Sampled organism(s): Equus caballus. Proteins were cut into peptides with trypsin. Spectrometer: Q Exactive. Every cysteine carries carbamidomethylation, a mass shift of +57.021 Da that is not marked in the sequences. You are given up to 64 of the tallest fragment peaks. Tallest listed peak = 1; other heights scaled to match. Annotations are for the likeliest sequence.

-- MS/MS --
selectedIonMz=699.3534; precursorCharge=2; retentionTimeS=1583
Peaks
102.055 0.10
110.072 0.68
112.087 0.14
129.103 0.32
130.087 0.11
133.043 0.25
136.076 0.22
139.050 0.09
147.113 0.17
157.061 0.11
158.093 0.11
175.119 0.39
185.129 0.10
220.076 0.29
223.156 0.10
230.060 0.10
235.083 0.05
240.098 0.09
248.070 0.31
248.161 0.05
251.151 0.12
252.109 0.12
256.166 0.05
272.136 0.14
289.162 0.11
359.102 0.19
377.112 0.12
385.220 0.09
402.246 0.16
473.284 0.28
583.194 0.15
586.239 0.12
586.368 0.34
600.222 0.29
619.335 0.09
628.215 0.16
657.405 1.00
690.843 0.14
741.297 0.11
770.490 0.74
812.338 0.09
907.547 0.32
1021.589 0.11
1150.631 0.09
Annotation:
  175.119 y1 +R
  289.162 y2 +N
  402.246 y3 +L
  473.284 y4 +A
  586.368 y5 +L
  657.405 y6 +A
  770.490 y7 +L
  907.547 y8 +H
  1021.589 y9 +N
  1150.631 y10 +E
  619.335 y11(2+) +S
  248.070 b2 +CS
  377.112 b3 +E
  628.215 b5 +NH
  741.297 b6 +L
  812.338 b7 +A
  158.093 y1-17
  272.136 y2-17
  385.220 y3-17
  230.060 b2-18
  359.102 b3-18
  133.043 a1
  220.076 a2
  600.222 a5
  690.843 precursor-17(2+)
  185.129 int(LA)
  223.156 int(HL-28)
  251.151 int(HL)
  252.109 int(NH)
  256.166 int(ALA)
  102.055 E immonium
  110.072 H immonium
  112.087 R-17 immonium
Call: CSENHLALALNR (0.99)
Mods: only the fixed ones | Calculated mass: 1396.6881 Da | Mass error: +2.9 ppm | Bond coverage: 11 of 11 | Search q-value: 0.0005 | Protein match: Albumin (ALB, P35747) | Protein positions: 471-482 | Neutral mass: 1396.692 Da